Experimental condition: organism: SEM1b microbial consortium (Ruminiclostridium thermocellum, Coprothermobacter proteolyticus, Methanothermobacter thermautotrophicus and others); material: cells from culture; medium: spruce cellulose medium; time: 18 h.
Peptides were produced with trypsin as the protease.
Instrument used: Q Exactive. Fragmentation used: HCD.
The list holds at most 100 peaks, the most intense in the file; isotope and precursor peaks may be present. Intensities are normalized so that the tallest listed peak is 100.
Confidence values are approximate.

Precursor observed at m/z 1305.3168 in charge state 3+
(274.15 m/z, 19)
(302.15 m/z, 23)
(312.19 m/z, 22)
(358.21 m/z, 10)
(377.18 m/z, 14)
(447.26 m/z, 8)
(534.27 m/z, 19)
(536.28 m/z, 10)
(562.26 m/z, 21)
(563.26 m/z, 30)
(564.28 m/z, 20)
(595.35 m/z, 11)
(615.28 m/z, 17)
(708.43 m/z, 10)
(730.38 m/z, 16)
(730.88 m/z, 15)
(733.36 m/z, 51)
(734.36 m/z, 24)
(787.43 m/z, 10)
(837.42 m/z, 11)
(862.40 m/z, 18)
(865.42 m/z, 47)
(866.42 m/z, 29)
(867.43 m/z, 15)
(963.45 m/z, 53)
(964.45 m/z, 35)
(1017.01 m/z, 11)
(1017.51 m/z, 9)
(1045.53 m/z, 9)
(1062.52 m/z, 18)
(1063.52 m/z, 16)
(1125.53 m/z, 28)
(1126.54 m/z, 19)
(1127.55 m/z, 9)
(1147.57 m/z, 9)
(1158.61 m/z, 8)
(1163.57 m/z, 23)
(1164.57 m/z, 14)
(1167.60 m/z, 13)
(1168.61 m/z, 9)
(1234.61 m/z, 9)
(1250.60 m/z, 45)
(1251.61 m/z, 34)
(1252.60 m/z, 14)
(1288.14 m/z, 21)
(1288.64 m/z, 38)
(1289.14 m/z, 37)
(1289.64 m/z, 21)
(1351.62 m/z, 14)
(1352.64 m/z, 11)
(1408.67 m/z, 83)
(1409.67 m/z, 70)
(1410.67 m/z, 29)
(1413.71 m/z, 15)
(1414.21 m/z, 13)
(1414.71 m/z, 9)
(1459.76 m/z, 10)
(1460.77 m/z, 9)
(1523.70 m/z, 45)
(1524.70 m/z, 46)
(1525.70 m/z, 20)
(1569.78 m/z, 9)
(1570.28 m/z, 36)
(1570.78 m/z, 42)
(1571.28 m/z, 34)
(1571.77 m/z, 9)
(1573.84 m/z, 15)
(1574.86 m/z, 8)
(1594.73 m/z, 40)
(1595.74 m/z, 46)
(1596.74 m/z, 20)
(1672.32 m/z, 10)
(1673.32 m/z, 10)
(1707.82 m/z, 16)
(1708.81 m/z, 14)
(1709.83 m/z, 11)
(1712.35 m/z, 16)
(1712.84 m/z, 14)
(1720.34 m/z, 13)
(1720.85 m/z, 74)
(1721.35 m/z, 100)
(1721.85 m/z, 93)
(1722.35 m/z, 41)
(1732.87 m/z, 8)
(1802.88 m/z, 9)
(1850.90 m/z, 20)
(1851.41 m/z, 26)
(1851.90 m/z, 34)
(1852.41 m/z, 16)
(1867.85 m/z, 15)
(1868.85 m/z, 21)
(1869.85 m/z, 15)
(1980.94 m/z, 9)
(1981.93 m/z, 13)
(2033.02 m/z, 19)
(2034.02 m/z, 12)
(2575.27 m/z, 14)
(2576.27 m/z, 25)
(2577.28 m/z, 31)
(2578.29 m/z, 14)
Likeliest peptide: TLPYPGFPTDLHPPTSVLLC[+57.0215]LADGTSTVTEGIWDSR
Match probability: 99%
Modified residues: carbamidomethylation on C20
Explained intensity: 53%
Bonds covered: 18 of 35
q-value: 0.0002
Source protein: UDP-N-acetylglucosamine 1-carboxyvinyltransferase (murA, A3DHV1)
Residues: 297-332
Taxon: Acetivibrio thermocellus
Observed mass: 3912.929 Da
Residues the ladder does not order: T1-P3, P5-F7, P8-H12, P13-L18, G24-T25, G31-I32, D34-R36
Ion assignments: 302.15 internal PGF, 312.19 b3, 377.18 y3, 562.26 internal PYPGF, 563.26 y4, 564.28 internal PTDLH, 595.35 internal PPTSVL, 615.28 internal PGFPTD, 733.36 y6, 734.36 y6 M+1, 862.40 y7, 963.45 y8, 964.45 y8 M+1, 1062.52 y9, 1063.52 y9 M+1, 1163.57 y10, 1164.57 y10 M+1, 1250.60 y11, 1251.61 y11 M+1, 1252.60 y11 M+2, 1288.14 y24²⁺, 1288.64 y24²⁺ M+1, 1289.14 y24²⁺ M+2, 1289.64 y24²⁺ M+3, 1408.67 y13, 1409.67 y13 M+1, 1410.67 y13 M+2, 1523.70 y14, 1524.70 y14 M+1, 1525.70 y14 M+2, 1569.78 y29²⁺, 1594.73 y15, 1595.74 y15 M+1, 1596.74 y15 M+2, 1707.82 y16, 1708.81 y16 M+1, 1709.83 y16 M+2, 1720.34 y32²⁺, 1867.85 y17, 1868.85 y17 M+1, 1869.85 y17 M+2, 1980.94 y18, 1981.93 y18 M+1, 2575.27 y24, 2576.27 y24 M+1, 2577.28 y24 M+2, 2578.29 y24 M+3